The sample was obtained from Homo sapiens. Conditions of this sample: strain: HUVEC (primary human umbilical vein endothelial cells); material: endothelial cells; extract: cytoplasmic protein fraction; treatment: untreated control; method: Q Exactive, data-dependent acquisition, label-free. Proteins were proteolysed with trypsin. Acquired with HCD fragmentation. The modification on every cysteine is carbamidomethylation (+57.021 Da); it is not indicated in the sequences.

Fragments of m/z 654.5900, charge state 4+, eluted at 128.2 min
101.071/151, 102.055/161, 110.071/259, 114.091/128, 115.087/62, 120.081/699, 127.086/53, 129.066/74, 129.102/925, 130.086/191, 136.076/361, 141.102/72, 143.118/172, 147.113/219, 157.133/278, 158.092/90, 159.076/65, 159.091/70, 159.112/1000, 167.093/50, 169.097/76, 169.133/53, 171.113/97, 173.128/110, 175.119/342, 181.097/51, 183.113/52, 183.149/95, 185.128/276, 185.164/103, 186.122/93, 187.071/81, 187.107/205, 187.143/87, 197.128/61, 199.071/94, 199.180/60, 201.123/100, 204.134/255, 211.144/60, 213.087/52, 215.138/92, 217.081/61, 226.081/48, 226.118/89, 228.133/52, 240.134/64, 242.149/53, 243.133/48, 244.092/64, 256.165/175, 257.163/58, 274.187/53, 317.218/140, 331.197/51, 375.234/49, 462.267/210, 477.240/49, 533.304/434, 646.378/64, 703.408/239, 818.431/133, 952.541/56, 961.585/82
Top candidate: LAALQGRLEGLGSSEADQDGLASTVR picked at isotope +1
Chance of being right: 75%
Also possible: LAALQGRLEGLGSSEADQ(deam)DGLASTVR (confidence 10%)
The extra dalton could be deamidation or an isotope peak.
From protein: Cytoskeleton-associated protein 4 (CKAP4, Q07065) | Residues: 448-473 | Taxon: Homo sapiens | Precursor neutral mass: 2614.331 Da (M+1 peak)
Peak assignments (top candidate): {"101.071": "Imm-Q", "102.055": "Imm-E", "157.133": "a2", "158.092": "y1-NH3", "175.119": "y1", "185.128": "b2", "228.133": "internal-GLG", "242.149": "internal-GLA", "256.165": "b3", "257.163": "y2-NH3", "274.187": "y2", "375.234": "y3", "462.267": "y4", "533.304": "y5", "703.408": "y7", "818.431": "y8"}